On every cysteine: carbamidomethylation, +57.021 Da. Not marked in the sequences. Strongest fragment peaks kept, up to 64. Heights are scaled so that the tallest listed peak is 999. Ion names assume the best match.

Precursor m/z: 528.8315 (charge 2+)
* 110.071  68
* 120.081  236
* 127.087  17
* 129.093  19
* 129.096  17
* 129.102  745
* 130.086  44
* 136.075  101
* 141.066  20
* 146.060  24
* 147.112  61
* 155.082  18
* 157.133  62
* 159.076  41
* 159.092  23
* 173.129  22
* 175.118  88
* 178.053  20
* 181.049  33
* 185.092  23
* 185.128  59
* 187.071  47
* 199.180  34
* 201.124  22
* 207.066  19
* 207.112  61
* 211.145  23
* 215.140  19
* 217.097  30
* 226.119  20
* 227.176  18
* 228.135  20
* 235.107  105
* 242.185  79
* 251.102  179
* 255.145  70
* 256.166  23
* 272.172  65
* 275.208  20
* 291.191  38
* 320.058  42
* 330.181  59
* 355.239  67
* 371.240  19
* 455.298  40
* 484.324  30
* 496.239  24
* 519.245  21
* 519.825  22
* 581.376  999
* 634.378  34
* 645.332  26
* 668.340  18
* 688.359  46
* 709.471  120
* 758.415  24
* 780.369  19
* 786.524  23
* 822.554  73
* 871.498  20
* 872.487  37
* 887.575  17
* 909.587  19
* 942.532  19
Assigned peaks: 120.081 F immonium; 173.129 internal-SL-28; 175.118 y1; 201.124 internal-SL; 207.112 a2; 211.145 internal-PL; 217.097 b2-18; 235.107 b2; 242.185 internal-LK; 255.145 y2-17; 272.172 y2; 291.191 y5^2+; 330.181 b3-18; 355.239 y6^2+; 371.240 y3; 455.298 y8^2+; 484.324 y4; 519.825 parent-18^2+; 581.376 y5; 709.471 y6; 822.554 y7; 909.587 y8
Ranking:
- FSLKPLVPR (0.99)
Modifications: none
Elemental formula: C51H85N13O11
Calculated monoisotopic mass: 1055.6492 Da
Share of listed intensity explained: 51%
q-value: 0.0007
Order taken from the database: none

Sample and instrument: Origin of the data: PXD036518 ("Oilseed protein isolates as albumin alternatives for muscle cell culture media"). Recorded for this sample: organism: Brassica napus; material: rapeseed protein isolate; extract: alkaline extraction, acid precipitation, soluble at pH 7.2, ultrafiltration 3 kDa. The sample was digested using trypsin. Fragmentation by HCD; spectra measured on Orbitrap Exploris 480.